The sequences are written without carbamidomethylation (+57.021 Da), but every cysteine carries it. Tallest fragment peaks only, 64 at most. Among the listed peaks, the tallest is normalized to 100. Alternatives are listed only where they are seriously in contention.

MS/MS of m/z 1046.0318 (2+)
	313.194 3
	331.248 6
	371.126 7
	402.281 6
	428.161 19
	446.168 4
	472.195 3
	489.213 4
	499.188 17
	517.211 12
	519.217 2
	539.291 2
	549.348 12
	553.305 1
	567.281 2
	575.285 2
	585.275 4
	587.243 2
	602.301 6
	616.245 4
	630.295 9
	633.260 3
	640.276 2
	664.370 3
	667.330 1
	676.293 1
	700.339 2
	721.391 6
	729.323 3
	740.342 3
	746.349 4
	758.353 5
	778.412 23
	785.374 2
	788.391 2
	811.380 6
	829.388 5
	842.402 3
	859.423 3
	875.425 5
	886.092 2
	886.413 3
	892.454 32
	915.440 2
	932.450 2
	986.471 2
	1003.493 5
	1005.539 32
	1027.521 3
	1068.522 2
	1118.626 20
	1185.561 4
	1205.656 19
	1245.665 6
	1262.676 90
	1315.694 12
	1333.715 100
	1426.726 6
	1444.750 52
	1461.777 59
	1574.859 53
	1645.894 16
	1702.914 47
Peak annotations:
428.161,b(4)-18
446.168,b(4)
489.213,a(5)
517.211,b(5)
602.301,a(6)
630.295,b(6)
664.370,y(6)
721.391,y(7)
740.342,b(7)-18
758.353,b(7)
778.412,y(8)
811.380,b(8)-18
829.388,b(8)
875.425,y(9)-17
886.413,b(9)
892.454,y(9)
1005.539,y(10)
1068.522,b(11)-18
1118.626,y(11)
1205.656,y(12)
1262.676,y(13)
1315.694,y(14)-18
1333.715,y(14)
1444.750,y(15)-17
1461.777,y(15)
1574.859,y(16)
1645.894,y(17)
1702.914,y(18)
Top candidate: ECVGALQAGSLLNGGDFAAIK
Certainty: near certain
Other candidates: nothing close
PTMs: only the fixed ones
Chemical formula: C90H147N25O30S
Calculated monoisotopic mass: 2090.0466 Da
Mass error: +1.2 ppm
Measured neutral mass: 2090.049 Da
Order taken from the database: E1-V3, D16-K21

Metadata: Species sampled: Arabidopsis thaliana. The sample: strain: Col-0; time: 2.5 weeks growth; medium: soil, 16 hour photoperiod. Digest: trypsin. Acquisition was done on Q Exactive.